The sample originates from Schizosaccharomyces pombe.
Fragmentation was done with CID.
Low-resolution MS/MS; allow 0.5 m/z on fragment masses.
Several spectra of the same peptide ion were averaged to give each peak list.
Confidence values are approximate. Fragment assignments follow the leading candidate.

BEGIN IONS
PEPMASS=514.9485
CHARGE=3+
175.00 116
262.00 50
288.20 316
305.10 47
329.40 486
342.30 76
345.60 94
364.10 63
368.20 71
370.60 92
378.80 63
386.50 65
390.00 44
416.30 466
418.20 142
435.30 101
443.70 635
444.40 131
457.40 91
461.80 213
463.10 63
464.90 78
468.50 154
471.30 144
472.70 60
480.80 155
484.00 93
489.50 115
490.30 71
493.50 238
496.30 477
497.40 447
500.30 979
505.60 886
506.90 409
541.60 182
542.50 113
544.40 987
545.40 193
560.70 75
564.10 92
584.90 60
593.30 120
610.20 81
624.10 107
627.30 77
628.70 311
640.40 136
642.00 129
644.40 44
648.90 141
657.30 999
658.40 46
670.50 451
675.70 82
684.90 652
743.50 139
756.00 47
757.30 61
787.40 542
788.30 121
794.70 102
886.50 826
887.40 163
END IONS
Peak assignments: 657.30 is y5, 544.40 is y4, 500.30 is b9^2, 886.50 is b8, 684.90 is b12^2, 443.70 is b8^2, 787.40 is b7, 329.40 is y5^2, 416.30 is y3, 288.20 is y2, 628.70 is b11^2, 545.40 is y4 iso1, 541.60 is y9^2, 887.40 is b8 iso1, 640.40 is y5-17, 788.30 is b7 iso1, 175.00 is y1, 435.30 is y7^2, 484.00 is y8-18^2, 378.80 is y6^2, 262.00 is b2, 658.40 is y5 iso1
Putative IDs:
  NM[+15.9949]VTPDIVLQQLR (prob. 99%)
Modified residues: oxidation on M2 | Calculated monoisotopic mass: 1541.8236 Da | Intensity explained: 57% | Backbone bonds with an ion: 9 of 12 | Organism: Schizosaccharomyces pombe | Order not shown by the fragments: N1-M2, V3-T4, P5-D6